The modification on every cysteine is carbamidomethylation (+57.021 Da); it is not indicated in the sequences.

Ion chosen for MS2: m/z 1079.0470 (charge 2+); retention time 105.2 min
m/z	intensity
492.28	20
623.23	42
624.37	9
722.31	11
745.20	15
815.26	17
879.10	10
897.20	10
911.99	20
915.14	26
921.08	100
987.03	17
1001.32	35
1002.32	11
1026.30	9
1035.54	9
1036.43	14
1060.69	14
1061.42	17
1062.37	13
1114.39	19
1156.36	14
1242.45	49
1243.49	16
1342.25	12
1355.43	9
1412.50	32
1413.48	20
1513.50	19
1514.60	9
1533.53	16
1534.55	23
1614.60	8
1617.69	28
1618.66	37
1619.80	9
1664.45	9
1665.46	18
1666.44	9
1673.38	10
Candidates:
  GGSDPETTGIQIWSEVFTVK[+6.0201] (highly likely, 90%)
Modified residues: a heavy SILAC label on K20 | Formula: C90[13C]6H147N23O33 | Calculated monoisotopic mass: 2156.0733 Da | Share of listed intensity explained: 56% | Backbone bonds with an ion: 9 of 19 | Protein match: Atlastin-3 (Atl3, Q91YH5) | Protein's organism: Mus musculus | Neutral mass: 2156.079 Da | Stretches of unproven order: G1-D4, P5-E6, S14-K20
Ions assigned:
745.20  b8+
815.26  y7+
897.20  b10-H2O+
911.99  y16-H2O++
915.14  b10+
921.08  y16++
1001.32  y8+
1002.32  y8+ 13C
1026.30  b11-NH3+
1114.39  y9+
1156.36  b12+
1242.45  y10+
1243.49  y10+ 13C
1355.43  y11+
1412.50  y12+
1413.48  y12+ 13C
1513.50  y13+
1514.60  y13+ 13C
1614.60  y14+

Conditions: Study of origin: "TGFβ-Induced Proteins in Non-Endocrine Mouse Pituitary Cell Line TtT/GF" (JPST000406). The material is from Mus musculus. Conditions of this sample: strain: TtT/GF; material: cultured cells; silac mix: vehicle (light) and SB431542 TGFβ receptor I inhibitor (heavy); fraction: fraction 2. Digestion was done with trypsin. Spectra were acquired on LTQ Orbitrap. Fragment tolerance: 0.5 m/z.